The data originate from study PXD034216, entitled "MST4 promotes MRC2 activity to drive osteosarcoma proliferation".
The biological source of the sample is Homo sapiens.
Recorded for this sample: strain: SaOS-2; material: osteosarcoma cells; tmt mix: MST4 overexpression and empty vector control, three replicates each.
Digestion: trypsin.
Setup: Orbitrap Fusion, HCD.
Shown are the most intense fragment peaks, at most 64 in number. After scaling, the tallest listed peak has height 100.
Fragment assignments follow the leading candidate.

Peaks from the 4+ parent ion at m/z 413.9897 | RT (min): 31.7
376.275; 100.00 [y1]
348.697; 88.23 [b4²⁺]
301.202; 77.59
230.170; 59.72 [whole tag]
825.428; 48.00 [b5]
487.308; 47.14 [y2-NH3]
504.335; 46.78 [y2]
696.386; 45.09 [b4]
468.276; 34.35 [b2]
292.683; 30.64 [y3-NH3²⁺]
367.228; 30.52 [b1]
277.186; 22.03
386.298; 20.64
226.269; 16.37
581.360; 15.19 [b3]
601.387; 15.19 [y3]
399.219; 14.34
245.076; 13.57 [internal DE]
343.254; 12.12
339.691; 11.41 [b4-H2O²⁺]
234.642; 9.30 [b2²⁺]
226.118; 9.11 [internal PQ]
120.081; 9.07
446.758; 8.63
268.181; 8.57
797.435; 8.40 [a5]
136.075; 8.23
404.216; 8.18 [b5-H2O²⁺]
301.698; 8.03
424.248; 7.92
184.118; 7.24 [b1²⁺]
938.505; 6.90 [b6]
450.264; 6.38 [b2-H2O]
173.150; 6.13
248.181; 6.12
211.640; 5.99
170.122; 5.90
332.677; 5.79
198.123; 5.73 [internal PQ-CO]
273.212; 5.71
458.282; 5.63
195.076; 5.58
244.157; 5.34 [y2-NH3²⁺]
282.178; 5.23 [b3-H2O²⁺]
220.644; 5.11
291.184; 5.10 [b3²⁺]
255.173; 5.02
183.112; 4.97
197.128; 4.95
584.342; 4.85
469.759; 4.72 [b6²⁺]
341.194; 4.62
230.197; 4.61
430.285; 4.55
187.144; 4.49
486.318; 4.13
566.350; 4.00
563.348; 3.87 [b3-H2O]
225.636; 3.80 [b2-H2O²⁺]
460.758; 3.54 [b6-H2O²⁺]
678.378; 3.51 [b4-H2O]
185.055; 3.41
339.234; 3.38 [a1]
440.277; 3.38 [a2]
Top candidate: (+229.16)-HTLDELNPQK(+229.16)
Probability: 0.99
Chemical formula: C67[13C]8H123N17[15N]2O22 | Calculated mass: 1651.9299 Da | Precursor error: -0.1 ppm | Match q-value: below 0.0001 | From protein: 5'-AMP-activated protein kinase catalytic subunit alpha-1 (PRKAA1, Q13131) | Location: 387-396